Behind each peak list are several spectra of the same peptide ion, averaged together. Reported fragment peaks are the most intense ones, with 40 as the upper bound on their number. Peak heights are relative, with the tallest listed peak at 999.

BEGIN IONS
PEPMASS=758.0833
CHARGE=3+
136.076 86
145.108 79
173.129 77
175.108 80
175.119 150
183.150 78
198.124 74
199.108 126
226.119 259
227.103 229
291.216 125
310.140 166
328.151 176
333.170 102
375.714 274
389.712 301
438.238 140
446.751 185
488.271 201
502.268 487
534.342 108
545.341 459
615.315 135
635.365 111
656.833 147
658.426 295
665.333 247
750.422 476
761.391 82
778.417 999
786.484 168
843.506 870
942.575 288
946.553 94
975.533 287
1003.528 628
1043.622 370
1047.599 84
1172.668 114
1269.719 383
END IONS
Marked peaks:
- y1, 175.119
- y5, 545.341
- y6, 658.426
- y7, 786.484
- y8, 843.506
- y9, 942.575
- y10, 1043.622
- y11, 1172.668
- y12, 1269.719
- y12(2+), 635.365
- b4, 665.333
- b4(2+), 333.170
- b5, 778.417
- b5(2+), 389.712
- b6(2+), 438.238
- b7, 1003.528
- b7(2+), 502.268
- b9(2+), 615.315
- b5-NH3, 761.391
- b10-H2O(2+), 656.833
- a5, 750.422
- a7, 975.533
- PQ-CO internal, 198.124
- PE-CO internal, 199.108
- PQ internal, 226.119
- PE internal, 227.103
- PET-H2O internal, 310.140
- PET internal, 328.151
- intact tag, 145.108
Sequence: (+144.10)-RFC(+57.02)GLPQPETVGQLGTVLR
Chance of being right: 0.99
Molecular formula: C97[13C]3H166N29[15N]O28S; Cleavages seen: 12 of 18; Order not fixed by the main ion series: R1-G4, G15-L18

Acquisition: Taxon: Plasmodium falciparum. Fragmentation: HCD.